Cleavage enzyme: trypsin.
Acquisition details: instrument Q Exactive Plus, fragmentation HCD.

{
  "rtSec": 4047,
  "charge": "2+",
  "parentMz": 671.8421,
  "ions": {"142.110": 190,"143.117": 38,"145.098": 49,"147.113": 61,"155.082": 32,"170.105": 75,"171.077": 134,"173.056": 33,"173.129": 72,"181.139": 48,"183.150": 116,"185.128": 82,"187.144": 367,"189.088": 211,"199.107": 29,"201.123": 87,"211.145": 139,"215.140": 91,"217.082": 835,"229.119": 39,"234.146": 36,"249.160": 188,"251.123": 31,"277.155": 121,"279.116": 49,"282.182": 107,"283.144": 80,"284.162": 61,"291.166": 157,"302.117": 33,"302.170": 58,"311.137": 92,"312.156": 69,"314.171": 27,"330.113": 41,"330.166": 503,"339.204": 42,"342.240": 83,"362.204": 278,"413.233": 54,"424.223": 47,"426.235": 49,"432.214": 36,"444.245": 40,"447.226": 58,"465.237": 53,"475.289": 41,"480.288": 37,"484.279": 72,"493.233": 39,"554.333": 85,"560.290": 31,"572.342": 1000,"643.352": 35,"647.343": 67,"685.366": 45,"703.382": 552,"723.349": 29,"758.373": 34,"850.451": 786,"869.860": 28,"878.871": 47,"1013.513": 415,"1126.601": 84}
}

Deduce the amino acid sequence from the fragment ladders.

Converting the precursor at m/z 671.8421 (2+) to neutral mass gives 1341.670 Da.

Here is the y series, read from the C-terminus and starting from water plus a proton (19.018):
y1 147.113: +128.095 = K
y2 234.146: +87.033 = S
y3 291.166: +57.020 = G
y4 362.204: +71.038 = A
y5 475.289: +113.085 = L/I
y6 572.342: +97.053 = P
y7 703.382: +131.040 = M
y8 850.451: +147.069 = F
y9 1013.513: +163.062 = Y
y10 1126.601: +113.088 = L/I
Final y -> MH+: 216.08 = a gap that could be C + L/I, or D + T, or E + S

In the b series, reading runs from the N-terminus and begins at a proton (1.007):
b2 217.082: +216.075 = a gap that could be C + L/I, or D + T, or E + S
b3 330.166: +113.084 = L/I
b4 493.233: +163.067 = Y

So far the sequence reads (216.075 Da)LYFMPLAGSK, with masses in place of the unread parts. Each L may be isoleucine.

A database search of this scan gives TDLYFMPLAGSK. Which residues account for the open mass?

The gap of 216.075 is TD, calculated 216.075.
The peptide's calculated mass is 1341.664 Da.

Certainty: confident
Annotated peaks: 147.113 is y1, 183.150 is int PL-CO, 185.128 is int LA, 189.088 is a2, 201.123 is int DL-CO, 211.145 is int PL, 217.082 is b2, 229.119 is int DL, 234.146 is y2, 249.160 is int LY-CO, 251.123 is int FM-CO, 277.155 is int LY, 279.116 is int FM, 282.182 is int PLA, 283.144 is int YF-CO, 291.166 is y3, 302.170 is a3, 311.137 is int YF, 312.156 is b3-H2O, 330.166 is b3, 339.204 is int PLAG, 362.204 is y4, 424.223 is int LYF, 426.235 is int PLAGS, 465.237 is a4, 475.289 is y5, 493.233 is b4, 554.333 is y6-H2O, 572.342 is y6, 685.366 is y7-H2O, 703.382 is y7, 850.451 is y8, 1013.513 is y9, 1126.601 is y10